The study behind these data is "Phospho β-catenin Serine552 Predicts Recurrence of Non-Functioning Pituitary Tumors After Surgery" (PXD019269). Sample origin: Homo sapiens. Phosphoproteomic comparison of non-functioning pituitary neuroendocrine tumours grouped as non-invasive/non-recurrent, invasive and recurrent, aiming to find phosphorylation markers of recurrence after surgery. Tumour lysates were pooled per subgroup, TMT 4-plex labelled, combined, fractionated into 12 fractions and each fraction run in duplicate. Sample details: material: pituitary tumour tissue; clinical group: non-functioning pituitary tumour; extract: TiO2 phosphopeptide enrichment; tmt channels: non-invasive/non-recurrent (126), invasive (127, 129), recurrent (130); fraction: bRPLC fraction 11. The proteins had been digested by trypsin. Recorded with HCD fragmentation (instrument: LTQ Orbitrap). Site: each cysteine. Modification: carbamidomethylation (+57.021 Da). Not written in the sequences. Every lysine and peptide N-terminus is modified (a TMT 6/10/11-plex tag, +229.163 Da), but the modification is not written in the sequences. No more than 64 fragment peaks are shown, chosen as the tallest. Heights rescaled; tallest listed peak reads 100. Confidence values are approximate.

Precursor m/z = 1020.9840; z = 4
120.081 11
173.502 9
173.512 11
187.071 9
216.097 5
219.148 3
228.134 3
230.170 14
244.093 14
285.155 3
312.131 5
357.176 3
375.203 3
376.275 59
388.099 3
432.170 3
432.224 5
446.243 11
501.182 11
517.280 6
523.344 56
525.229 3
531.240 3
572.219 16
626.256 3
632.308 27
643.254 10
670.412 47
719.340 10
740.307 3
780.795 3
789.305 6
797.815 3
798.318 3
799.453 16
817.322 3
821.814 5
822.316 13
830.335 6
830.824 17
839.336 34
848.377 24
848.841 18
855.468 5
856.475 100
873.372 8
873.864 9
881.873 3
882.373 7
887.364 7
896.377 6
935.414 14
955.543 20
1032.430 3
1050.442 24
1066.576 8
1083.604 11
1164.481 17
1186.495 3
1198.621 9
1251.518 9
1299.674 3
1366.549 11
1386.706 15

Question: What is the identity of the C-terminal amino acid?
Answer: K = lysine.

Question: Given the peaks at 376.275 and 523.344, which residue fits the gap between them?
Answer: The interval measures 147.069 and matches phenylalanine (F), residue mass 147.068.

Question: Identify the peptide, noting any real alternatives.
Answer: TDADSESDNSDNNTIFVQGLGEGVSTDQVGEFFK (confident, 99%)

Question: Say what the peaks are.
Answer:
120.081,imm(F)
187.071,internal DA
216.097,internal NT
228.134,internal VQ
230.170,tag ion
244.093,internal DQ
285.155,internal VQG
357.176,internal GLGE
375.203,internal FVQ
376.275,y1+
432.170,internal STDQ
432.224,internal FVQG
446.243,b2+
517.280,b3+
523.344,y2+
632.308,b4+
670.412,y3+
719.340,b5+
799.453,y4+
848.377,b6+
856.475,y5+
935.414,b7+
955.543,y6+
1032.430,b8-H2O+
1050.442,b8+
1066.576,y7-NH3+
1083.604,y7+
1164.481,b9+
1198.621,y8+
1251.518,b10+
1299.674,y9+
1366.549,b11+
1386.706,y10+

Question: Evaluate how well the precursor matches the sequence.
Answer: Theory gives m/z 1020.9854; the error is then -1.4 ppm.

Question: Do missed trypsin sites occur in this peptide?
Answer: No missed sites.